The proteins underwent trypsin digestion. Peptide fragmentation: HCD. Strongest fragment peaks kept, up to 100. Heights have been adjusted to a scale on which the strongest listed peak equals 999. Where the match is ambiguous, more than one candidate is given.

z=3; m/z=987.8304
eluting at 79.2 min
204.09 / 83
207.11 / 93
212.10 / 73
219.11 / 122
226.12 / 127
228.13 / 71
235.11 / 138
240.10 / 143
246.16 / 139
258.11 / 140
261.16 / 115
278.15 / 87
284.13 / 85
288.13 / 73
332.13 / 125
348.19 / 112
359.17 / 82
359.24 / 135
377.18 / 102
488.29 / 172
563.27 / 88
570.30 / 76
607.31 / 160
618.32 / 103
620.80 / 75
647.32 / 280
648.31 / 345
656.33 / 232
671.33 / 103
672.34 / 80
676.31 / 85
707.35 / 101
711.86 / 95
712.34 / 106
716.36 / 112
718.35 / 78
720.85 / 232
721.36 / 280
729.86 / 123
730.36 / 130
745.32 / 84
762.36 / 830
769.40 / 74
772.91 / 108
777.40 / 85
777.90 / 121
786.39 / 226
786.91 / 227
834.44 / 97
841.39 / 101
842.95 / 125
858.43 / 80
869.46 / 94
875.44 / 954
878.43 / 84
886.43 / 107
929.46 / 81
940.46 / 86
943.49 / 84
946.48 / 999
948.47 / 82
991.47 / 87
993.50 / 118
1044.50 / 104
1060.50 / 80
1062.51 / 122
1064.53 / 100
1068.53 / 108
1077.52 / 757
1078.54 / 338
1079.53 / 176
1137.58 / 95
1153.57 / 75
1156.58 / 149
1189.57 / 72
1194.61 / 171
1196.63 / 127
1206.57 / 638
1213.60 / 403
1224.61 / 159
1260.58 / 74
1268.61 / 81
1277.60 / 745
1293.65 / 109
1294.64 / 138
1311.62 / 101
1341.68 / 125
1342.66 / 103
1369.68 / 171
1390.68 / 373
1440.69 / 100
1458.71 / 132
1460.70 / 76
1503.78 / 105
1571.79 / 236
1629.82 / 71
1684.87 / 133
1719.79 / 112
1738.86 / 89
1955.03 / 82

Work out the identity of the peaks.
246.16 → y_2 +AR
359.24 → y_3 +L
488.29 → y_4 +E
648.31 → y_5 +C[Carbamidomethyl]
762.36 → y_6 +N
875.44 → y_7 +I
946.48 → y_8 +A
1077.52 → y_9 +M
1206.57 → y_10 +E
1277.60 → y_11 +A
1390.68 → y_12 +L
1503.78 → y_13 +L
219.11 → b_2 +AF
377.18 → b_4 +GT
618.32 → b_6 +QI
940.46 → b_9 +ANH
1068.53 → b_10 +Q
563.27 → b_11²⁺ +G
1224.61 → b_12 +V
656.33 → b_13²⁺ +S
1458.71 → b_14 +F
729.86 → b_14²⁺
1571.79 → b_15 +L
786.39 → b_15²⁺
1684.87 → b_16 +L
842.95 → b_16²⁺
745.32 → y_6-NH3
929.46 → y_8-NH3
1060.50 → y_9-NH3
1260.58 → y_11-NH3
359.17 → b_4-H2O
672.34 → b_7-NH3
1293.65 → b_13-H2O
647.32 → b_13-H2O²⁺
1440.69 → b_14-H2O
720.85 → b_14-H2O²⁺
777.40 → b_15-H2O²⁺
777.90 → b_15-NH3²⁺
834.44 → b_16-NH3²⁺
869.46 → b_17-H2O²⁺
1196.63 → a_12
207.11 → internal-SF-CO
228.13 → internal-IN
235.11 → internal-SF
261.16 → internal-FL
332.13 → internal-AEM
348.19 → internal-SFL
721.36 → b_14-H2O²⁺ isotope
730.36 → b_14²⁺ isotope

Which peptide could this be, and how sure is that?
AFGTQIANHQGVSFLLAEMAINC[Carbamidomethyl]ELAR - confident, 99%

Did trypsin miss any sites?
Zero missed sites.

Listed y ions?
y2, y3, y4, y5, y6, y7, y8, y9, y10, y11, y12 and y13.

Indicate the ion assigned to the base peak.
m/z 946.48 is due to y_8, that is, the last 8 residues (AINCELAR), charge 1+.

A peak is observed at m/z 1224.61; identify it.
m/z: 1224.61 | Ion: b_12 | Description: the first 12 residues (AFGTQIANHQGV), charge 1+